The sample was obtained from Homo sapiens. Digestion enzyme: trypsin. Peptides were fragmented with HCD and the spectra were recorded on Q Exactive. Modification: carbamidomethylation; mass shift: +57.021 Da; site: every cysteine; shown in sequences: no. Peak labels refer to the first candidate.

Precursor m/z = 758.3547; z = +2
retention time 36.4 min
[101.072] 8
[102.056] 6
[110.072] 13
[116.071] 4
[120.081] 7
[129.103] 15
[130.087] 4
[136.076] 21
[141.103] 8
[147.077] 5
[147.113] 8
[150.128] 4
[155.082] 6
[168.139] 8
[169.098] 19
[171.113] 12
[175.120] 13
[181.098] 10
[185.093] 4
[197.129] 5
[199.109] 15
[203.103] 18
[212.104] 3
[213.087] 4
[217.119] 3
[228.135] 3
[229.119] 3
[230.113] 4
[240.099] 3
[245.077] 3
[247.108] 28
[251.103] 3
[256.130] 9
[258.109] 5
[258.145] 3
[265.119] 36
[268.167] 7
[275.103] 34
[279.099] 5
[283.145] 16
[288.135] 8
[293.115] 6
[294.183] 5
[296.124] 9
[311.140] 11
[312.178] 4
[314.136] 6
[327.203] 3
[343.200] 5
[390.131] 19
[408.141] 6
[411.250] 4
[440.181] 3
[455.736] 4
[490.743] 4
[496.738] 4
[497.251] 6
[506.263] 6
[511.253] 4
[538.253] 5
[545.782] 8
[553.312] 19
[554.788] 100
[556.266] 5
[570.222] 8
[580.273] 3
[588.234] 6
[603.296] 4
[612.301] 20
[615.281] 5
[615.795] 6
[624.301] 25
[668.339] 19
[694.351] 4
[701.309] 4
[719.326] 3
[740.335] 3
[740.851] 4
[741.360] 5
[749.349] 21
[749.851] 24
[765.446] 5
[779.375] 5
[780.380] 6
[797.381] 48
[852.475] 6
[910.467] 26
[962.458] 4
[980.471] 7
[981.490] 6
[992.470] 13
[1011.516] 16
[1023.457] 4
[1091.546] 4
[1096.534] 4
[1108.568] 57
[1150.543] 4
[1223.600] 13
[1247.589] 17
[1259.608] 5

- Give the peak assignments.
  554.788 = y(9)^2+ | 1108.568 = y(9) | 797.381 = y(6) | 265.119 = a(2) | 275.103 = b(2)-H2O | 910.467 = y(7) | 749.851 = precursor-H2O^2+ iso1 | 749.349 = precursor-H2O^2+ | 136.076 = imm. Y | 612.301 = y(10)^2+ | 390.131 = b(3)-H2O | 553.312 = y(4) | 668.339 = y(5) | 1011.516 = y(8) | 129.103 = y(1)-H2O | 199.109 = int(PT) | 1223.600 = y(10) | 171.113 = int(PT-CO) | 181.098 = int(PT-H2O) | 296.124 = int(DPT-H2O) | 147.113 = y(1) | 545.782 = y(9)-H2O^2+ | 314.136 = int(DPT) | 102.056 = a(1) | 497.251 = y(8)-H2O^2+ | 408.141 = b(3) | 588.234 = b(5)-H2O | 293.115 = b(2) | 506.263 = y(8)^2+ | 279.099 = int(YD) | 556.266 = int(PTIED) | 779.375 = y(6)-H2O | 130.087 = y(1)-NH3 | 185.093 = int(DP-CO) | 603.296 = y(10)-H2O^2+ | 455.736 = y(7)^2+ | 1091.546 = y(9)-NH3 | 213.087 = int(DP) | 245.077 = int(ED) | 251.103 = int(SY) | 719.326 = b(6)

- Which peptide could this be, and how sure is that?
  {"EYDPTIEDSYRK": "99%"}